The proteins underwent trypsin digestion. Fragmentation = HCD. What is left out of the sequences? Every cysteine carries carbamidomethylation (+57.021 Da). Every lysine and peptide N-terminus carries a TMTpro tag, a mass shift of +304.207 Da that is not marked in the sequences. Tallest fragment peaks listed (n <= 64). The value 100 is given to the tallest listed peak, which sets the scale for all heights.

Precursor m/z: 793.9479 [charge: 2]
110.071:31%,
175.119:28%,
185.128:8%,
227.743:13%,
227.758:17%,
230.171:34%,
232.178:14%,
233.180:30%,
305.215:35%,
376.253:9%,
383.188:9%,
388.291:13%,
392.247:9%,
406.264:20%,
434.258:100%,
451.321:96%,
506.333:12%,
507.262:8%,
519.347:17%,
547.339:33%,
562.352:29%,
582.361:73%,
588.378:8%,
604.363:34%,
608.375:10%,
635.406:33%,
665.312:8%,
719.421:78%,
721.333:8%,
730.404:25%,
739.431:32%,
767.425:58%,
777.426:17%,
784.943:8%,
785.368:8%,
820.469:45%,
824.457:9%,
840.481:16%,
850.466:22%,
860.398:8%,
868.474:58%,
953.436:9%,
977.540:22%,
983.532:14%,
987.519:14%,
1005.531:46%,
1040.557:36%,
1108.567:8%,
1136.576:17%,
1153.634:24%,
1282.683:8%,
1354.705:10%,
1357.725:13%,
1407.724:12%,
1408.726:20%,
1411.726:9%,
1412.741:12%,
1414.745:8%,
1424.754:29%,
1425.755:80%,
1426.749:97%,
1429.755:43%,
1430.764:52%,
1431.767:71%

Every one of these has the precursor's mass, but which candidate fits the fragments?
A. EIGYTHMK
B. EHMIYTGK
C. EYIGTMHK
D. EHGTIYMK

A; EIGYTHMK. Per candidate, the matched b and y ions number 14 for A, 4 for B, 9 for C and 6 for D.

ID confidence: very strong, 99%
Explained peaks: 110.071 H immonium | 305.215 whole tag | 406.264 a1 | 434.258 b1 | 451.321 y1 | 519.347 a2 | 547.339 b2 | 582.361 y2 | 604.363 b3 | 719.421 y3 | 739.431 a4 | 767.425 b4 | 784.943 p-H2O++ | 820.469 y4 | 840.481 a5 | 850.466 b5-H2O | 868.474 b5 | 977.540 a6 | 983.532 y5 | 987.519 b6-H2O | 1005.531 b6 | 1040.557 y6 | 1136.576 b7 | 1153.634 y7